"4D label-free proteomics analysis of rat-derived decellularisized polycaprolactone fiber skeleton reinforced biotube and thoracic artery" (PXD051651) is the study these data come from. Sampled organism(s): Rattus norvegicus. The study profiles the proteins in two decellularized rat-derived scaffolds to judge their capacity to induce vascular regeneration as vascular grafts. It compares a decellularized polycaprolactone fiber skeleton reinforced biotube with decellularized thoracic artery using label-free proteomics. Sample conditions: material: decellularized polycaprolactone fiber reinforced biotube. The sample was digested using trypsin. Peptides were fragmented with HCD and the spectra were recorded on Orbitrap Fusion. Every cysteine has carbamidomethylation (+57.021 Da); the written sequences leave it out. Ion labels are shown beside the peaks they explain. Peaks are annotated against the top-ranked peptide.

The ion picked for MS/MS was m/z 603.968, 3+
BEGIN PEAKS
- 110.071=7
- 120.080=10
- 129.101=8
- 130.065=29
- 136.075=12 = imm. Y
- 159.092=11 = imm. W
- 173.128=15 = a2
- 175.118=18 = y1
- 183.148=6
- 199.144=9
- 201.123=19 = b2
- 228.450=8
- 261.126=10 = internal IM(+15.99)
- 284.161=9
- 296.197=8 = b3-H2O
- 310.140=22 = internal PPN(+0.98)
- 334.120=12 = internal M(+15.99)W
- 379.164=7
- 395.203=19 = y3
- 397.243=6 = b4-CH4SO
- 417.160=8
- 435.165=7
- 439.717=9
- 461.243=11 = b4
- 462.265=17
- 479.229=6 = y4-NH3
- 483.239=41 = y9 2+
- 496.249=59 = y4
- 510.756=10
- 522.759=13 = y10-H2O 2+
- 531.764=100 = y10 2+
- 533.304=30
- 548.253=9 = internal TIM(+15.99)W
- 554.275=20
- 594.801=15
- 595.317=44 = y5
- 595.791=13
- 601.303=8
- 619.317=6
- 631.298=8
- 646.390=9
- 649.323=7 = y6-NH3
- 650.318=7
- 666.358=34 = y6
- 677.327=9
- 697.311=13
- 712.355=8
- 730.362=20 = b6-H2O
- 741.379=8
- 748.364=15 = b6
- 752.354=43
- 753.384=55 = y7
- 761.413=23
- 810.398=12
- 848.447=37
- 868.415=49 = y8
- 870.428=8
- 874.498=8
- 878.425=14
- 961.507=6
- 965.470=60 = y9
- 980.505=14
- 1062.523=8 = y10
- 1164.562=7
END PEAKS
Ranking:
1. VTIM(+15.99)WTPPN(+0.98)SAVTGYR (confidence 0.95)
Chemical formula: C81H124N20O25S; Calculated monoisotopic mass: 1808.8767 Da; Share of listed intensity explained: 59%; Backbone bonds with an ion: 11 of 15; Observed mass: 1808.882 Da